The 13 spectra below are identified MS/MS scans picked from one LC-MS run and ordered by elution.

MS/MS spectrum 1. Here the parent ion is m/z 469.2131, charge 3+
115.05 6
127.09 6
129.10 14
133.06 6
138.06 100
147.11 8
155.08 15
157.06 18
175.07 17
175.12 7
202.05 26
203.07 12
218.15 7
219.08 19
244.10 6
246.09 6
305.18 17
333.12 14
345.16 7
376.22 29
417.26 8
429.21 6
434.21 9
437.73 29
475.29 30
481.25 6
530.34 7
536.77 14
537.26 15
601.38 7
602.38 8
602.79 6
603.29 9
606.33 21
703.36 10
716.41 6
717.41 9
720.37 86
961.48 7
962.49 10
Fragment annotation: y_1 +R 175.12, y_3 +NK 417.26, y_4 +I 530.34, y_5 +A 601.38, y_6 +D 716.41, b_2 +SD 203.07, a_2 175.07
Top candidate: SDDQDEDAINKR
Estimated probability: 90%
Molecular formula: C54H88N18O26 | Cleavages seen: 6 of 11 | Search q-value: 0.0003
Further peaks fit a co-eluting peptide: AM(+15.99)NMVASAK (2+), giving y_1 147.11, y_2 218.15, b_2 219.08, y_3 305.18, b_3 333.12, y_4 376.22, y_5 475.29, y_6 606.33, y_7 720.37

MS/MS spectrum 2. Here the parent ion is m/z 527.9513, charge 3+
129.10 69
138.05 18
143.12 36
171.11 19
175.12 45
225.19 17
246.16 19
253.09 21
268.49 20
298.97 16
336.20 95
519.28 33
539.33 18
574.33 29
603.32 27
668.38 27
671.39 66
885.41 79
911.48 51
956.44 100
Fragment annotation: y_1 +R 175.12, y_2 +A 246.16, y_5 +EKA 574.33, y_6 +P 671.39, y_6^2 336.20, b_5 539.33, b_6 +E 668.38, b_8 +QD 911.48
Top candidate: TRPLAEQDPEKAAR
Estimated probability: 90%
Molecular formula: C66H112N22O23 | Cleavages seen: 6 of 13 | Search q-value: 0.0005

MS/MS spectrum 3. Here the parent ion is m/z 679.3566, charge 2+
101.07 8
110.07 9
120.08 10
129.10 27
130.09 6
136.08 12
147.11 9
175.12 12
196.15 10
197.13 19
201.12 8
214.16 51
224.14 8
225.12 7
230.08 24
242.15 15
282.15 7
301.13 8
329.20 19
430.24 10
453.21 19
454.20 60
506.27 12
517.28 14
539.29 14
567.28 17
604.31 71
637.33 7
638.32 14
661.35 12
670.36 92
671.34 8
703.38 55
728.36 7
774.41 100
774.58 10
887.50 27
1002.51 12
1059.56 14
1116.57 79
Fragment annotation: y_1 +R 175.12, y_3 +PG 329.20, y_4 +T 430.24, y_5 +S 517.28, y_6 +S 604.31, y_7 +V 703.38, y_8 +A 774.41, y_9 +I 887.50, y_10 +D 1002.51, y_11 +G 1059.56, y_12 +G 1116.57, b_2 +QL 242.15, b_2-18 224.14, b_2-17 225.12, b_3-17 282.15, b_5-18 453.21, b_5-17 454.20, b_6-17 567.28, b_7-18 637.33, b_7-17 638.32, a_1 101.07, a_2 214.16, prec-18^2 670.36, internal GGD 230.08
Top candidate: QLGGDIAVSSTPGR
Estimated probability: 90%
Molecular formula: C56H96N18O21 | Cleavages seen: 11 of 13 | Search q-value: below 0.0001

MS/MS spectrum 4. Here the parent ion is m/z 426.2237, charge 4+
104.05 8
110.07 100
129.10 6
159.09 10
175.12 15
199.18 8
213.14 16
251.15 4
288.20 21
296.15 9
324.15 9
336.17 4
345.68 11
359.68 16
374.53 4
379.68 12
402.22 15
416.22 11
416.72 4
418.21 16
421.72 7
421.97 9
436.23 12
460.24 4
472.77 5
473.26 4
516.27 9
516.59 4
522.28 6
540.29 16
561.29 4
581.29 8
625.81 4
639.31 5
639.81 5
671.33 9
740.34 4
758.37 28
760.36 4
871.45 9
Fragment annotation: y_1 +R 175.12, y_2 +L 288.20, y_3^2 +H 213.14, y_4 +D 540.29, y_5 +M 671.33, y_5^2 336.17, y_6 +S 758.37, y_6^2 379.68, y_7 +L 871.45, y_7^2 436.23, y_9^2 +HL 561.29, y_9^3 374.53, y_10^2 +E 625.81, y_11^3 +K 460.24, y_12^3 +W 522.28, b_2 +HW 324.15, b_4 +KE 581.29, b_5^2 +H 359.68, b_6^2 +L 416.22, b_7^2 +L 472.77, b_8^2 +S 516.27, b_10^2 +MD 639.31, y_6-18 740.34, a_2 296.15, prec-18^4 421.72, prec-17^4 421.97, internal HL 251.15, immonium M 104.05, immonium H 110.07, immonium W 159.09, b_10^2 M+1 639.81
Top candidate: HWKEHLLSMDHLR
Estimated probability: 99%
Molecular formula: C76H116N24O19S | Cleavages seen: 12 of 12 | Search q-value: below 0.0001

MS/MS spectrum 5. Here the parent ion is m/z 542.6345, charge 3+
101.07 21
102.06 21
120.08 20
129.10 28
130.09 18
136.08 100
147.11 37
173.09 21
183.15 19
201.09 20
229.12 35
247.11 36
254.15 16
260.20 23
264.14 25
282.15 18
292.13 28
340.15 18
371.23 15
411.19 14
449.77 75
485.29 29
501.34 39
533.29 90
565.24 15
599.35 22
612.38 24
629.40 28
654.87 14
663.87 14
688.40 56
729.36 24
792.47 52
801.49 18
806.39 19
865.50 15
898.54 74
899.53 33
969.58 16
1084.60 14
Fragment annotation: y_1 +K 147.11, y_6 688.40, y_7 +I 801.49, y_8 +P 898.54, y_8^2 449.77, y_9 +A 969.58, y_9^2 485.29, y_10 +D 1084.60, y_11^2 +L 599.35, y_12^2 +E 663.87, b_2 +EA 201.09, y_1-18 129.10, y_1-17 130.09, y_12-18^2 654.87, b_3-18 282.15, b_4-18 411.19, a_1 102.06, a_2 173.09
Top candidate: EAVELDAPIGENLKK
Estimated probability: 99%
Molecular formula: C71H120N18O25 | Cleavages seen: 9 of 14 | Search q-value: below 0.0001

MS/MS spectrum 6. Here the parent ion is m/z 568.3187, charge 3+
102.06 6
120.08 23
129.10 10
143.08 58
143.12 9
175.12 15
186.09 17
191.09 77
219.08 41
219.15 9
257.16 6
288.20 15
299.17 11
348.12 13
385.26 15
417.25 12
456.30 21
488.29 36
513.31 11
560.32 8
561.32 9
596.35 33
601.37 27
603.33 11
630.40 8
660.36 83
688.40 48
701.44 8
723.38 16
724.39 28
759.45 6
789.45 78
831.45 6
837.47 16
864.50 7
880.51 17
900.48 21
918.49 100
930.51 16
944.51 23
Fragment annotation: y_1 +R 175.12, y_2 +L 288.20, y_3 +P 385.26, y_4 +A 456.30, y_5 +M(+15.99) 603.33, y_6 +G 660.36, y_10 944.51, b_5 513.31, b_7 +FV 759.45, b_10 +GGG 930.51, y_6-64 596.35, y_10-64 880.51, immonium F 120.08
Top candidate: GKDIVFVGGGIGM(+15.99)APLR
Estimated probability: 99%
Molecular formula: C76H127N21O21S | Cleavages seen: 9 of 16 | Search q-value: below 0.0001
Further peaks fit a co-eluting peptide: SMETSLAELR (2+), giving b_2 219.08, b_3 348.12, y_3 417.25, y_4 488.29, y_5 601.37, y_6 688.40, y_7 789.45, y_8 918.49

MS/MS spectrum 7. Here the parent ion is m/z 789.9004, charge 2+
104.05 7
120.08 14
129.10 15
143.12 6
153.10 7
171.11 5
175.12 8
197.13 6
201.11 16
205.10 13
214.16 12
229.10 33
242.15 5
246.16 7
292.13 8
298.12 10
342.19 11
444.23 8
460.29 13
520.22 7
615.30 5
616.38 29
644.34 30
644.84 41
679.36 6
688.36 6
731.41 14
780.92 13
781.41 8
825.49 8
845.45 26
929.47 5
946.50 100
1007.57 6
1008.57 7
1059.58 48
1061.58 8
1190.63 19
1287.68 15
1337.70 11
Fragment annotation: y_1 +R 175.12, y_2 +A 246.16, y_4 +TI 460.29, y_6 +GV 616.38, y_7 +D 731.41, y_8 +N 845.45, y_9 +T 946.50, y_10 +I 1059.58, y_11 +M 1190.63, y_12 +P 1287.68, y_12^2 644.34, b_2 +FG 205.10, b_3 +S 292.13, b_5 +PM 520.22, y_9-17 929.47, b_6-18 615.30, internal PM-28 201.11, internal PM 229.10, internal PMI 342.19, immonium M 104.05, immonium F 120.08, y_12^2 M+1 644.84
Top candidate: FGSPMITNDGVTIAR
Estimated probability: 90%
Molecular formula: C68H111N19O22S | Cleavages seen: 11 of 14 | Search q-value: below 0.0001

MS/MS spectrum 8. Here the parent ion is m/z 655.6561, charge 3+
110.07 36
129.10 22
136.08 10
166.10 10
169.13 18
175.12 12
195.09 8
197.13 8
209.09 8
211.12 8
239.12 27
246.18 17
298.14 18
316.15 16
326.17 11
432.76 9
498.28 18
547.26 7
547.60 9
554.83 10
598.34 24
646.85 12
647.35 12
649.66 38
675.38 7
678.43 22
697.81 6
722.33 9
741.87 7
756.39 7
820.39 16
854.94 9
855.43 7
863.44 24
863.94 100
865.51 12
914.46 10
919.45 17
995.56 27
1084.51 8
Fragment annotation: y_2 +VK 246.18, y_6 675.38, y_9 +DMY 1084.51, y_12^2 +EVM 722.33, y_14^2 +PV 820.39, y_14^3 547.26, b_3 +EPV 326.17, y_1-18 129.10, b_2-18 209.09, b_8-18 863.44, prec-18^3 649.66, immonium Y 136.08, y_14^3 M+1 547.60
Top candidate: EPVPVEVMDMYGEKDVK
Estimated probability: 90%
Molecular formula: C86H137N19O29S2 | Cleavages seen: 5 of 16 | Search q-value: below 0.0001

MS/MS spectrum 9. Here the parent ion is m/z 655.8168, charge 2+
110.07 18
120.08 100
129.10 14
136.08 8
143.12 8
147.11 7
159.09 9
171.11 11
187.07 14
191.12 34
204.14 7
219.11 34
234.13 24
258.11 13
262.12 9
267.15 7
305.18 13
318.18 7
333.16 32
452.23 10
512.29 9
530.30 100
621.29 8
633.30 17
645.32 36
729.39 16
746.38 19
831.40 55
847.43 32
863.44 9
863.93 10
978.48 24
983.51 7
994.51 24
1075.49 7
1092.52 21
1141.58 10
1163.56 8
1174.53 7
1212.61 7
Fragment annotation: y_1 +K 147.11, y_2 +G 204.14, y_3 +T 305.18, y_5 +PQ 530.30, y_6 +D 645.32, y_7 +W 831.40, y_8 +F 978.48, y_9 +N 1092.52, y_10 +A 1163.56, b_2 +FA 219.11, b_3 +N 333.16, y_1-18 129.10, y_5-18 512.29, y_9-17 1075.49, a_2 191.12, internal NF-28 234.13, internal NF 262.12, immonium F 120.08, immonium W 159.09
Top candidate: FANFWDPQTGK
Estimated probability: 99%
Molecular formula: C62H83N15O17 | Cleavages seen: 9 of 10 | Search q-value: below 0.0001
Further peaks fit a co-eluting peptide: VAFFTIQDASGR (2+), giving b_2 171.11, b_3 318.18, y_6 633.30, y_7 746.38, y_8 847.43, y_9 994.51, y_10 1141.58, y_11 1212.61

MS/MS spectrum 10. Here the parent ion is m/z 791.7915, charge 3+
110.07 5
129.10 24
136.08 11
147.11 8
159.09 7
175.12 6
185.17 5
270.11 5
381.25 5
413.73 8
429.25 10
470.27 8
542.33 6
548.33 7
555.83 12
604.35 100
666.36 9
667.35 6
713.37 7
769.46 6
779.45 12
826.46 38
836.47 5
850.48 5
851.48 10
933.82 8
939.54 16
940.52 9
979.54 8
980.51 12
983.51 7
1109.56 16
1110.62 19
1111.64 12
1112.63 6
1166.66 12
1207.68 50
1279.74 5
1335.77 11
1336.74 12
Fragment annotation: y_1 +K 147.11, y_4 +GPQ 429.25, y_5 +I 542.33, y_7 +QV 769.46, y_10 +PML 1110.62, y_10^2 555.83, y_11 +P 1207.68, y_11^2 604.35, y_13 +GA 1335.77, b_7 713.37, b_8 +L 826.46, b_8^2 413.73, b_9 +I 939.54, b_9^2 470.27, b_11^2 +VG 548.33, b_12 +A 1166.66, y_1-18 129.10, internal PVAL 381.25
Top candidate: GEKMPVALIVGAPPMLQVIGPQK
Estimated probability: 90%
Molecular formula: C108H185N27O28S2 | Cleavages seen: 11 of 22 | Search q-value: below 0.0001

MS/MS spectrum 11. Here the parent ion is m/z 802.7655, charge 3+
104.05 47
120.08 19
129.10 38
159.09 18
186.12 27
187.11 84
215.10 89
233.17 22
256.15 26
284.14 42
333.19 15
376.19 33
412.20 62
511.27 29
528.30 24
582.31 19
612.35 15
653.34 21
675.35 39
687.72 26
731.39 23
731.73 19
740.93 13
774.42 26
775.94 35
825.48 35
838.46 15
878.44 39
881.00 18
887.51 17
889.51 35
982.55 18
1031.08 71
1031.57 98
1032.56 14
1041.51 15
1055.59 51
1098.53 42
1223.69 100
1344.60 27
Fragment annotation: y_2 +WK 333.19, y_6 675.35, y_7 +V 774.42, y_8 +L 887.51, y_10 +PA 1055.59, y_10^2 528.30, y_12 +PA 1223.69, y_12^2 612.35, y_16^2 775.94, y_17^2 +V 825.48, y_18^2 +Q 889.51, y_19^2 +W 982.55, y_20^2 +P 1031.08, y_20^3 687.72, b_2 +DV 215.10, y_1-18 129.10, y_18-17^2 881.00, a_2 187.11, internal GK 186.12, internal PW-28 256.15, internal PW 284.14, internal PWQ 412.20, internal PWQV 511.27, internal PWQVA 582.31, internal PWQVAA 653.34, immonium M 104.05, immonium W 159.09, y_20^2 M+1 1031.57
Top candidate: DVMPWQVAAGKPAPALVGGDLWK
Estimated probability: 99%
Molecular formula: C112H172N28O29S | Cleavages seen: 12 of 22 | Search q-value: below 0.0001
Further peaks fit a co-eluting peptide: LFDMGYFDDVQVR (2+), giving b_3 376.19, y_7 878.44, y_8 1041.51, y_9 1098.53, y_11 1344.60

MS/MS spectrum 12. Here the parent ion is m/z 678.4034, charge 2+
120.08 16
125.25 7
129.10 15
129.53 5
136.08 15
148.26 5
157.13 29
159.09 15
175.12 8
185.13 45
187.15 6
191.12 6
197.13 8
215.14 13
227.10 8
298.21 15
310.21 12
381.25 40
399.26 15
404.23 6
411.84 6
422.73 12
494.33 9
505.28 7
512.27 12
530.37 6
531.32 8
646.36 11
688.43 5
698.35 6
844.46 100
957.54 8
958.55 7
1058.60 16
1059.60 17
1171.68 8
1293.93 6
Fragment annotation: y_3 +AWK 404.23, y_4 +T 505.28, y_7 +PEI 844.46, y_7^2 422.73, y_8 +I 957.54, y_9 +T 1058.60, y_10 +L 1171.68, b_2 +AL 185.13, b_3 +L 298.21, b_4 +T 399.26, y_1-18 129.10, b_4-18 381.25, b_5-18 494.33, a_2 157.13, internal LT-28 187.15, internal LT-18 197.13, internal LT 215.14, internal PE 227.10, internal PEITAW 698.35, immonium W 159.09, y_9 M+1 1059.60
Top candidate: ALLTIPEITAWK
Estimated probability: 99%
Molecular formula: C65H106N14O17 | Cleavages seen: 6 of 11 | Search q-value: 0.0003

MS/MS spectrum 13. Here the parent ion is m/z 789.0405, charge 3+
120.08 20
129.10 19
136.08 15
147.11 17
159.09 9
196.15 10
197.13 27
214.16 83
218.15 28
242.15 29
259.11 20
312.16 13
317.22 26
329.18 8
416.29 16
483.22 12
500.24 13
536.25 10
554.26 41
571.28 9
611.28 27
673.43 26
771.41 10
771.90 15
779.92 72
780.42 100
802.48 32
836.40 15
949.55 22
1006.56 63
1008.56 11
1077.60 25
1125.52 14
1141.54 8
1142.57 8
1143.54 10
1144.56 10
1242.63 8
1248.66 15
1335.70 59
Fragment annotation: y_1 +K 147.11, y_9 1125.52, b_5 611.28, b_7 +PQ 836.40, b_8^2 +Y 500.24, b_10 +AA 1141.54, b_10^2 571.28, y_1-18 129.10, y_9-18^2 554.26, immonium F 120.08, immonium Y 136.08, immonium W 159.09
Top candidate: HVMGWPQYAAVFSDWNMTPK
Estimated probability: 90%
Molecular formula: C110H153N27O28S2 | Cleavages seen: 6 of 19 | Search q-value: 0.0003
Further peaks fit a co-eluting peptide: QISGNAGFEGSIVVAK (2+), giving y_2 218.15, b_2 242.15, y_4 416.29, y_7 673.43, y_8 802.48, y_9 949.55, y_14 1335.70

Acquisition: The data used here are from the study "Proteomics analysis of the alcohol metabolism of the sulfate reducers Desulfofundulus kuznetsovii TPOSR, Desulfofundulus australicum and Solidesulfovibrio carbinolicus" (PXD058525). Label-free proteomics of sulfate-reducing bacteria grown on different alcohols as electron donors, with lactate as a non-alcohol control, to identify the alcohol dehydrogenases and aldehyde oxidoreductases used. Desulfofundulus kuznetsovii TPOSR was grown on methanol, ethanol, propanediols, butanol, pentanol and heptanol, with and without cobalt and vitamin B12. Desulfofundulus australicum and Solidesulfovibrio carbinolicus were grown on methanol, ethanol and lactate, in biological triplicates. Digested with trypsin. Data were collected with HCD fragmentation on Orbitrap Exploris 480.